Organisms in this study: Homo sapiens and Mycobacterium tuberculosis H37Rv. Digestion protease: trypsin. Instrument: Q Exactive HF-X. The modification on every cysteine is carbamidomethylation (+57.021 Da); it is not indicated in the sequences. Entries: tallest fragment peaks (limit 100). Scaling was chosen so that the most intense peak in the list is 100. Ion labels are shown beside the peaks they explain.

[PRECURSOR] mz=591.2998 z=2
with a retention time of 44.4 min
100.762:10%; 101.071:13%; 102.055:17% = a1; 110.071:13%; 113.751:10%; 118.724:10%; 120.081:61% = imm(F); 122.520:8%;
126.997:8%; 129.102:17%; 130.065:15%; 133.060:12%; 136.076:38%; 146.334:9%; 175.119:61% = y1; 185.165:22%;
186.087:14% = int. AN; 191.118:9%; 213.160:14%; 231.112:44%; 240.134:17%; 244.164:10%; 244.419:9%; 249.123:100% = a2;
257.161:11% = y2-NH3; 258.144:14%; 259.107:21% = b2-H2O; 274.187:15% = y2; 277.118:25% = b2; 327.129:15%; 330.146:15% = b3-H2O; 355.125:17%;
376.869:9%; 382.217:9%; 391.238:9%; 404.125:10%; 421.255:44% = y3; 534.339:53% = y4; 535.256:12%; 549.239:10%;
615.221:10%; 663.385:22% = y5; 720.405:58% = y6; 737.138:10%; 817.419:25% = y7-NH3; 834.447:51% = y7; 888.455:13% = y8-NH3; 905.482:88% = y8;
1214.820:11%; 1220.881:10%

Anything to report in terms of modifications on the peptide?
No, nothing to report.

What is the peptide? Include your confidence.
EFANGEIFVR
P(correct): 99%

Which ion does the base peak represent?
The signal at m/z 249.123 corresponds to a2, namely the first 2 residues (EF), charge 1+, minus CO.